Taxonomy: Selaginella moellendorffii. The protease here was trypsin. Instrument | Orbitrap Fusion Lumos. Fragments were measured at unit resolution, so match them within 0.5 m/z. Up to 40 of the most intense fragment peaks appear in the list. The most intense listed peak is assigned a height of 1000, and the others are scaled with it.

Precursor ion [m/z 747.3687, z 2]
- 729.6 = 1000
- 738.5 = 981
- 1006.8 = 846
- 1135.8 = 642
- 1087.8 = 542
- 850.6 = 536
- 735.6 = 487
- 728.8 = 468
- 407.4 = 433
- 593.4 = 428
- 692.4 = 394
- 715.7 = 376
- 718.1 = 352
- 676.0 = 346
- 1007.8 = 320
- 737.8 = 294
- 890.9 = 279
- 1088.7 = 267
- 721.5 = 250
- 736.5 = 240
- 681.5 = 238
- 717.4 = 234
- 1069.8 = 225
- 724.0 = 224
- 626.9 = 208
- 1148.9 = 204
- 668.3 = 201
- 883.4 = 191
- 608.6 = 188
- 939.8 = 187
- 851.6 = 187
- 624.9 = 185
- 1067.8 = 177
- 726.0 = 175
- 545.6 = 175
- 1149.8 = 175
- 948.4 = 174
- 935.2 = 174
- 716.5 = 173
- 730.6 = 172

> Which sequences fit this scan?
ASSIEGVEQWPYK [confident, 99%]

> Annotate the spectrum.
prec-H2O(2+) at 738.5; y8 at 1006.8; y9 at 1135.8; b10 at 1087.8; y6 at 850.6; y3 at 407.4; y4 at 593.4; y8 13C at 1007.8; b10 13C at 1088.7; y5 at 721.5; b10-H2O at 1069.8; y6 13C at 851.6; y10(2+) at 624.9; b6 at 545.6

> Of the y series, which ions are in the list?
y3, y4, y5, y6, y8, y9 and y10.